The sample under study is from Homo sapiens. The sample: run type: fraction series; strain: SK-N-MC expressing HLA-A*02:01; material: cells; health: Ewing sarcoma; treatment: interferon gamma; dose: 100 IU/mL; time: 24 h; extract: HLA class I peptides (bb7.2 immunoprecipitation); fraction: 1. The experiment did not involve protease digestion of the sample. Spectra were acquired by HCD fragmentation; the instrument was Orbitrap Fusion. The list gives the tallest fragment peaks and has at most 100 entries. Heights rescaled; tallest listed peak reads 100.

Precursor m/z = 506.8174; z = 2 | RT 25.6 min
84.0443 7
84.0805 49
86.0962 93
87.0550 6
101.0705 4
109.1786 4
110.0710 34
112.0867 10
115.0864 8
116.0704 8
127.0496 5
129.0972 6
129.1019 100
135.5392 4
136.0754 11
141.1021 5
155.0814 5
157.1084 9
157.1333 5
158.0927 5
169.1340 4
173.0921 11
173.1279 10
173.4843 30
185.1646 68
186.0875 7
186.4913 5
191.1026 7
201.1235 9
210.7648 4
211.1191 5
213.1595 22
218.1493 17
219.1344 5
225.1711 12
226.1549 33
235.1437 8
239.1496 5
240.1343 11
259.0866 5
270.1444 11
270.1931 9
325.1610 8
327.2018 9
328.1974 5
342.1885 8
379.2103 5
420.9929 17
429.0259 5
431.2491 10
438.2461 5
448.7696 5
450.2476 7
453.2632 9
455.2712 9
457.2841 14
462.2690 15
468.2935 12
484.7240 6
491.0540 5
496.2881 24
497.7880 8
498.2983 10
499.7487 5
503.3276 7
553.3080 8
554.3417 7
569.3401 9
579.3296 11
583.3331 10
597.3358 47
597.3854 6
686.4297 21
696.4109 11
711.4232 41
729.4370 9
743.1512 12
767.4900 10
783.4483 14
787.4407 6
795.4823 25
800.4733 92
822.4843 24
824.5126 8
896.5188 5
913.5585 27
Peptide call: VLNARIQKA
Chance of being right: 99%
Theoretical neutral mass: 1011.6189 Da | Mass error: +1.3 ppm | Share of listed intensity explained: 42% | Backbone bonds with an ion: 5 of 8 | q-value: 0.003 | From protein: Mitofusin-2 (MFN2, O95140) | Position in protein: 309-317
Explained peaks:
mz,ion
218.1493,y2
686.4297,y6
800.4733,y7
913.5585,y8
457.2841,y8^2
213.1595,b2
327.2018,b3
554.3417,b5
795.4823,b7
201.1235,y2-NH3
328.1974,y3-H2O
783.4483,y7-NH3
448.7696,y8-NH3^2
185.1646,a2
767.4900,a7
498.2983,p-NH3^2
342.1885,int. NAR
455.2712,int. LNAR
84.0443,imm(Q-NH3)
84.0805,imm(K-NH3)
86.0962,imm(L/I)
87.0550,imm(N)
101.0705,imm(Q)
112.0867,imm(R-NH3)